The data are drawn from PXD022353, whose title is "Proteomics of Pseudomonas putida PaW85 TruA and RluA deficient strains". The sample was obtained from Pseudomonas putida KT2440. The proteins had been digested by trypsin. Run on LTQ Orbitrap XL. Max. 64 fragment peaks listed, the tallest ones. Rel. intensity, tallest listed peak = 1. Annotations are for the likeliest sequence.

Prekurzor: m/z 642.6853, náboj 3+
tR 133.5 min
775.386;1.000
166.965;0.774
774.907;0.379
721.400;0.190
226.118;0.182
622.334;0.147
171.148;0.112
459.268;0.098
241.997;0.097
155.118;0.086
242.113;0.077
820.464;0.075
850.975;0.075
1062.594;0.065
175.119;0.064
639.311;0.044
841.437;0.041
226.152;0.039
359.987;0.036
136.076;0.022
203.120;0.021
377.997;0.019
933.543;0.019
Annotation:
175.119,y1+
459.268,y5+
622.334,y6+
721.400,y7+
820.464,y8+
933.543,y9+
1062.594,y10+
850.975,y16++
226.118,b2+
639.311,b6+
136.076,Imm-Y
Putative peptide: PQVAENPKELVVYGGIGR (secure, 99%)
Modified residues: none
Calculated monoisotopic mass: 1925.0371 Da
Error: -1.6 ppm
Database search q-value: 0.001
Neutral mass: 1925.034 Da
Cleavage: one end was not made by the enzyme
Residues the ladder does not order: P1-Q2, V3-N6, P7-K8, G14-G17